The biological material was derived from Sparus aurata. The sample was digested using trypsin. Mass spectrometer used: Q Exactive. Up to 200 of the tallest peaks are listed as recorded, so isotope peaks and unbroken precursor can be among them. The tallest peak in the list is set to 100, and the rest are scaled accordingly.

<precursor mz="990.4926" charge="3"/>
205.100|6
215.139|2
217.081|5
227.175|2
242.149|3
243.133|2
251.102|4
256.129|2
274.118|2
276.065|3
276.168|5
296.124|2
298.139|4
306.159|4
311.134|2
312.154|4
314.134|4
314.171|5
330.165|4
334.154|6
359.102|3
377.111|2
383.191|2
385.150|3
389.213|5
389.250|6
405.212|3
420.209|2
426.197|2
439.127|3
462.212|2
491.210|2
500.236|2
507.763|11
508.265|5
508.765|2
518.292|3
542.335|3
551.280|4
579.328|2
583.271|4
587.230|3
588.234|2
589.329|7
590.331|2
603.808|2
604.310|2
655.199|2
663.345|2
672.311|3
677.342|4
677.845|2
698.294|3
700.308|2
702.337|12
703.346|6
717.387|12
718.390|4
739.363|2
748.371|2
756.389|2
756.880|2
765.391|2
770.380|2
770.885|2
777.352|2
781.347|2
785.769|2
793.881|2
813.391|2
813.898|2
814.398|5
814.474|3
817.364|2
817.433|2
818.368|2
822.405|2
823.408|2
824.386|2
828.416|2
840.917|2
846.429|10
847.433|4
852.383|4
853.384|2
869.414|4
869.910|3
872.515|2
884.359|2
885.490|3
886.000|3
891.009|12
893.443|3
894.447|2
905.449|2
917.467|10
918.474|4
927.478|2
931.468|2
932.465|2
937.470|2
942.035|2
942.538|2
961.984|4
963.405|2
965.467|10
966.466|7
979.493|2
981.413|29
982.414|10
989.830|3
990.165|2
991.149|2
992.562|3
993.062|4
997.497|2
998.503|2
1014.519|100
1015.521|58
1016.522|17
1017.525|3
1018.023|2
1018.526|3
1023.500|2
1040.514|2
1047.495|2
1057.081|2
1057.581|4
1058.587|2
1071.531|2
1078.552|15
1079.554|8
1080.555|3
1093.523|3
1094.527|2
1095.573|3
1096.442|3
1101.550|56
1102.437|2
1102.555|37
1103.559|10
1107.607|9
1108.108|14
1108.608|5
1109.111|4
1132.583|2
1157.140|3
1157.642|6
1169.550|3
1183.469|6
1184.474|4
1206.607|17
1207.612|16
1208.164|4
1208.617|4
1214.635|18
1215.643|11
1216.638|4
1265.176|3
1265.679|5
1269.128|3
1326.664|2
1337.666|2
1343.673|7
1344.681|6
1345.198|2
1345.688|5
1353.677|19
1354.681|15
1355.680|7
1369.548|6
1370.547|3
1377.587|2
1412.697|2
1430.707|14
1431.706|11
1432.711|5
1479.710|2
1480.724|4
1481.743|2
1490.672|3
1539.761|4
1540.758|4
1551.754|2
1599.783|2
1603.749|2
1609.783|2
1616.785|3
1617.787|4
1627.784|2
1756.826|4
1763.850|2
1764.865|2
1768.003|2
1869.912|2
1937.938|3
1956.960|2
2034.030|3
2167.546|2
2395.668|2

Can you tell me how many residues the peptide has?
26 residues in total.

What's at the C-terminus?
Arginine, written R.

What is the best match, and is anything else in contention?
{"LAEADQSHLLQFWSELSPAEQAELTR": "99%"}

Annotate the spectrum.
215.139 internal-LT
217.081 internal-SE
227.175 internal-LL
242.149 internal-LQ
243.133 internal-EL
256.129 internal-SPA
274.118 internal-WS
276.168 y2
298.139 internal-PAE
306.159 internal-FW-CO
312.154 internal-SEL-H2O
314.171 b3
330.165 internal-SEL
334.154 internal-FW
389.250 y3
426.197 internal-PAEQ
462.212 internal-QFW
500.236 b5
507.763 y9++
508.265 y9++ iso1
508.765 y9++ iso2
518.292 y4
551.280 y10++
589.329 y5
590.331 y5 iso1
603.808 b11++
604.310 b11++ iso1
677.342 b12++
677.845 b12++ iso1
698.294 b7-NH3
717.387 y6
718.390 y6 iso1
770.380 b13++
770.885 b13++ iso1
813.898 b14++
824.386 a8
828.416 y7-H2O
846.429 y7
847.433 y7 iso1
852.383 b8
853.384 b8 iso1
869.414 b15-H2O++
869.910 b15-H2O++ iso1
917.467 y8
918.474 y8 iso1
937.470 a9
965.467 b9
966.466 b9 iso1
997.497 y9-NH3
998.503 y9-NH3 iso1
1014.519 y9
1015.521 y9 iso1
1016.522 y9 iso2
1017.525 y9 iso3
1078.552 b10
1079.554 b10 iso1
1080.555 b10 iso2
1101.550 y10
1102.555 y10 iso1
1103.559 y10 iso2
1206.607 b11
1207.612 b11 iso1
1208.617 b11 iso2
1214.635 y11
1215.643 y11 iso1
1216.638 y11 iso2
1343.673 y12
1344.681 y12 iso1
1345.688 y12 iso2
1353.677 b12
1354.681 b12 iso1
1355.680 b12 iso2
1412.697 y13-H2O
1430.707 y13
1431.706 y13 iso1
1432.711 y13 iso2
1539.761 b13
1540.758 b13 iso1
1616.785 y14
1617.787 y14 iso1
1763.850 y15
1764.865 y15 iso1
1937.938 b17-H2O

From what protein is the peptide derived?
UDP-N-acetylhexosamine pyrophosphorylase (UAP1, A0A671W0J6), residues 12 to 37.

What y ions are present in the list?
y2, y3, y4, y5, y6, y7, y8, y9, y10, y11, y12, y13, y14 and y15.

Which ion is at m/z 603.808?
That's b11++ at m/z 603.808, in other words the first 11 residues (LAEADQSHLLQ), charge 2+.